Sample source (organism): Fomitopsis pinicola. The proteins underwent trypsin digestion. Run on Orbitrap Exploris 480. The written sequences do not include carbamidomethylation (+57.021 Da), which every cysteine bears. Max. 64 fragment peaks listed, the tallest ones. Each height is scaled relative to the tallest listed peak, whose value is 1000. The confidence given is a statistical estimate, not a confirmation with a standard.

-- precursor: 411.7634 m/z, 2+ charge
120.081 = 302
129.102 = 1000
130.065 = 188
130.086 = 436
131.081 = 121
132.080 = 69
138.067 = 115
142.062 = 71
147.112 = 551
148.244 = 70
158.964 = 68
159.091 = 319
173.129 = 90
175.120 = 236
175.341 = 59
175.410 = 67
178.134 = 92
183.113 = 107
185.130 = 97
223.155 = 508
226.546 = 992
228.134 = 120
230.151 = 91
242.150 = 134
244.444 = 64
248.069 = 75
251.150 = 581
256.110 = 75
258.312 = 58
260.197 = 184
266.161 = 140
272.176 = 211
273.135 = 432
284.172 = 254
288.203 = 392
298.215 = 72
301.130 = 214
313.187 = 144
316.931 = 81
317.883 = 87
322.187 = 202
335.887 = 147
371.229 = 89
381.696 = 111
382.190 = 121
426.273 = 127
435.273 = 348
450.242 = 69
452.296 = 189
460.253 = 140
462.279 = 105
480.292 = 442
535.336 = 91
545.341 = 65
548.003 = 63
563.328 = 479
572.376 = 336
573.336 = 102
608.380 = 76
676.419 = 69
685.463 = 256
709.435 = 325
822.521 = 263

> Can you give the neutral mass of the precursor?
821.512 Da = 2 × (m/z − 1.00728).

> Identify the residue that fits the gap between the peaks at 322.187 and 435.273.
The distance between the peaks is 113.086, which fits the residue mass of leucine or isoleucine (L/I), 113.084.

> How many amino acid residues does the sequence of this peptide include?
Number of residues: 7.

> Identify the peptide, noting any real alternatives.
HLALQIK
Posterior probability: 99%
Other possibilities: none

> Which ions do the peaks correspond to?
m/z 129.10: y1-H2O
m/z 130.09: y1-NH3
m/z 147.11: y1
m/z 223.16: a2
m/z 251.15: b2
m/z 260.20: y2
m/z 298.22: int. LAL
m/z 313.19: int. ALQ
m/z 322.19: b3
m/z 371.23: y3-NH3
m/z 426.27: int. LALQ
m/z 435.27: b4
m/z 535.34: a5
m/z 563.33: b5
m/z 572.38: y5
m/z 676.42: b6
m/z 685.46: y6
m/z 822.52: parent

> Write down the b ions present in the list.
b2, b3, b4, b5 and b6.